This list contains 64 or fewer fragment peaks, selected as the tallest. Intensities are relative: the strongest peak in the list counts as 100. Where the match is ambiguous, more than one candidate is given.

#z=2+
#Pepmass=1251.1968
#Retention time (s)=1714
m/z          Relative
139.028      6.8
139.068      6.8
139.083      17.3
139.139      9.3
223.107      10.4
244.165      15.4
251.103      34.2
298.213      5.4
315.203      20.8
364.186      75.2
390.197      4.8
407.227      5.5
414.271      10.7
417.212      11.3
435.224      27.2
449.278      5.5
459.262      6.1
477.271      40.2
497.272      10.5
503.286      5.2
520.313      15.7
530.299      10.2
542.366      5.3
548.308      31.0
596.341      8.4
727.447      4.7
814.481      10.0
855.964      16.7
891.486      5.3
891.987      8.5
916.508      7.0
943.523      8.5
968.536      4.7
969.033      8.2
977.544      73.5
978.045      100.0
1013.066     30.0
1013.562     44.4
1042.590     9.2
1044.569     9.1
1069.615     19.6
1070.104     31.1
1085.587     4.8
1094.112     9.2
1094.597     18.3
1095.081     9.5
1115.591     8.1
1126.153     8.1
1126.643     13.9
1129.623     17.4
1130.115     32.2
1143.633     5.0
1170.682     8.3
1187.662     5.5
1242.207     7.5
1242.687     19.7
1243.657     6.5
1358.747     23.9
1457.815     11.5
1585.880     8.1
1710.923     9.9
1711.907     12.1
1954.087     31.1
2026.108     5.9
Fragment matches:
mz,ion
244.165,y2
315.203,y3
414.271,y4
542.366,y5
727.447,y7
814.481,y8
943.523,y9
1042.590,y10
1170.682,y11
1358.747,y13
1457.815,y14
1585.880,y15
1954.087,y19
977.544,y19^2
1013.066,y20^2
1069.615,y21^2
1126.153,y22^2
251.103,b2
364.186,b3
477.271,b4
548.308,b5
916.508,b9
1044.569,b10
1143.633,b11
1129.623,b22^2
968.536,y19-18^2
969.033,y19-17^2
459.262,b4-18
530.299,b5-18
1085.587,b21-17^2
223.107,a2
449.278,a4
520.313,a5
1242.687,parent-17^2
298.213,ILA internal
497.272,PTGLQ internal
596.341,PTGLQV internal
978.045,y19^2+i
1013.562,y20^2+i
1130.115,b22^2+i
Leading candidate: SYILAPTGLQVGMKVESGQKVAPK
Conf.: 99%
PTMs: none | Monoisotopic mass: 2500.3723 Da | Precursor mass error: +2.7 ppm | Bond coverage: 16 of 23 | Source protein: Large ribosomal subunit protein uL2 (rplB, B2UMT7) | Precursor neutral mass: 2500.379 Da

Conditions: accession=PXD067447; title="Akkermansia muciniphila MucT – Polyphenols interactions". Species sampled: Akkermansia muciniphila ATCC BAA-835. Sample conditions: strain: MucT (ATCC BAA-835); material: cells; medium: basal medium; treatment: vehicle control; time: 12 h. Protease: trypsin. Acquisition: HCD on Orbitrap Exploris 480.